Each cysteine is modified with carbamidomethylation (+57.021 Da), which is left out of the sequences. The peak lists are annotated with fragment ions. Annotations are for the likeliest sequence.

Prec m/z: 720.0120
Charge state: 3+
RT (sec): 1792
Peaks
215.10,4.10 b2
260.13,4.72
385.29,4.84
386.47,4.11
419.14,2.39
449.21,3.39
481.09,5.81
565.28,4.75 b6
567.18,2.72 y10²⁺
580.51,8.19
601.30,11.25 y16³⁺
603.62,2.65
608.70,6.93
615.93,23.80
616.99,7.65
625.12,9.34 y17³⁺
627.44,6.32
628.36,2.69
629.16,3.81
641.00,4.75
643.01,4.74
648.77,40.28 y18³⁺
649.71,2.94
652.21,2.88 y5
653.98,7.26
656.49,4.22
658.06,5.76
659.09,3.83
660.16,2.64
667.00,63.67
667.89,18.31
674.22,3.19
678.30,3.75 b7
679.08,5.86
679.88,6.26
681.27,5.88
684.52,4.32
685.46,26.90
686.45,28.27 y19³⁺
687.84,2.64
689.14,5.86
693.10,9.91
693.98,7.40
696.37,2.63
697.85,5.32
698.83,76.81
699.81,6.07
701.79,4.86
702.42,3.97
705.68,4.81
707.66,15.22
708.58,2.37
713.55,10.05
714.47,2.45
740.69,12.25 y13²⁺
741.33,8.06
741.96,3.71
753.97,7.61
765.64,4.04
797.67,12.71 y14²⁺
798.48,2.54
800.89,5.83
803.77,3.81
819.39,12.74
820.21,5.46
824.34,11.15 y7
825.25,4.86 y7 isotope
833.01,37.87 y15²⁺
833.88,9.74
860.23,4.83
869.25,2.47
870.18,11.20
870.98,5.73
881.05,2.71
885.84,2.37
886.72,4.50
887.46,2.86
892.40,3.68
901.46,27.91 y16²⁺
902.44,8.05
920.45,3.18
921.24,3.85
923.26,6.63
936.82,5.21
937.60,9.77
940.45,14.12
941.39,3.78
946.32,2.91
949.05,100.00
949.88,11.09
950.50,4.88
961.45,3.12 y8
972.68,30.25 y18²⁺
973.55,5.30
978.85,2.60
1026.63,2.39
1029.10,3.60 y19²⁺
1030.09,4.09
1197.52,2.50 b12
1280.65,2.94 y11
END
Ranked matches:
- TLAAHALSIFGDHGDVM(ox)ACR, probability 0.99
Modifications: oxidation on M17 | Chemical formula: C91H144N28O29S2 | Monoisotopic mass: 2157.0095 Da | Intensity explained: 27% | Bond coverage: 12 of 19 | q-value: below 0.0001 | Protein: Pyruvate:ferredoxin oxidoreductase (nifJ, A0AAC9W427) | Taxon: Eubacterium limosum | Observed mass: 2157.014 Da | Order not shown by the fragments: S8-I9, G11-D12, G14-D15, V16-R20

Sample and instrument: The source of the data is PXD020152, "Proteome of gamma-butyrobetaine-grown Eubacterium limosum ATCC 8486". Sample organism: Eubacterium limosum. Sample details: strain: ATCC 8486; genome: CP019962.1; material: cells; treatment: gamma-butyrobetaine as growth substrate; dose: 50 mM; medium: defined anaerobic low salt medium. Enzyme used for proteolysis: trypsin. Acquisition instrument: Orbitrap Fusion. MS2 resolution: low (0.5 m/z tolerance).